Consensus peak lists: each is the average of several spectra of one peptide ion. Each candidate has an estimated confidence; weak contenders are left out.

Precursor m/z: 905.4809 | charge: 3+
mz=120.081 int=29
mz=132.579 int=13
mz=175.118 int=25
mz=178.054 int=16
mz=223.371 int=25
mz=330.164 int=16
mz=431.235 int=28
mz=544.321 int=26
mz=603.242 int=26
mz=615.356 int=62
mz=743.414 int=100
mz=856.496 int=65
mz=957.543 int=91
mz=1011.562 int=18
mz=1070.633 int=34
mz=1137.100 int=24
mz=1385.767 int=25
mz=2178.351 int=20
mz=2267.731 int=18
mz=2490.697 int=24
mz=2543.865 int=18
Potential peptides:
#1 LDN(deam)EMLTLDIVASDLLTLQALNAAR 0.90
Chemical formula: C117H200N30O41S
Monoisotopic mass: 2713.4208 Da
Explained intensity: 67%
Bonds covered: 9 of 24
Protein: Multiphosphoryl transfer protein (fruB, P69811)
Residues: 150-174
Species: Escherichia coli
Order not shown by the fragments: L1-A12, S13-L15, N22-A24
Ion assignments:
175.118: y1
330.164: int TLD
431.235: y4
544.321: y5
615.356: y6
743.414: y7
856.496: y8
957.543: y9
1070.633: y10
1385.767: y13

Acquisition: This sample is of Escherichia coli origin. Fragmented using HCD.